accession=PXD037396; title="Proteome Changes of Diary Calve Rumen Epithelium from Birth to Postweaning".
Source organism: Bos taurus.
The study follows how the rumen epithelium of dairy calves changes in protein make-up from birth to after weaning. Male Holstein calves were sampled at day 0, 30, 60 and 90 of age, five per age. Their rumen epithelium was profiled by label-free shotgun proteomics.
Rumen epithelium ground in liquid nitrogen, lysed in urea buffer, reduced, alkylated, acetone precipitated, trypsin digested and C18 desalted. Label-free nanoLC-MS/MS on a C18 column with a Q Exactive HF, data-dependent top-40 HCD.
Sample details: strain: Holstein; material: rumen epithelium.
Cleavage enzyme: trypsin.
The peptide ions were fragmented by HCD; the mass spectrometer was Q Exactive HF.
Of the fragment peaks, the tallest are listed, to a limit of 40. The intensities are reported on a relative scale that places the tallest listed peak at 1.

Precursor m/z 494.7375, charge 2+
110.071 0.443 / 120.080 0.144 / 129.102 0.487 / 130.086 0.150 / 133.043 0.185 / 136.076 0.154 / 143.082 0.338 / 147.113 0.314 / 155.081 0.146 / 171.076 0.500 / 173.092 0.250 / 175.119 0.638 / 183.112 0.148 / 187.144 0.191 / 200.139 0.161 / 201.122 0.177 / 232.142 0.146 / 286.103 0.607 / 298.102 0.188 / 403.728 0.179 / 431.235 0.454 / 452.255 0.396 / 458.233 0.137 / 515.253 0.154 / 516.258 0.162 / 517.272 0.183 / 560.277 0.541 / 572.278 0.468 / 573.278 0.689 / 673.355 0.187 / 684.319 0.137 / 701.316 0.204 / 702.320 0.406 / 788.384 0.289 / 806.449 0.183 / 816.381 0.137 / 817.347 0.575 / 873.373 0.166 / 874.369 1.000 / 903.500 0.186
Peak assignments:
175.119: y1 +R
232.142: y2 +G
431.235: y4 +AQ
560.277: y5 +E
673.355: y6 +L
788.384: y7 +D
298.102: b3-H2O
173.092: a2
Best hit: EADLEAQGR
Estimated probability: 0.99
Could also be: none found
Modified residues: none; Molecular formula: C39H65N13O17; Mass error: -1.7 ppm; Bond coverage: 6 of 8; Protein match: Transmembrane protein 119 (TMEM119, A0ABI0P505); Location: 227-235; Organism: Bos taurus; Order not shown by the fragments: E1-A2, A6-Q7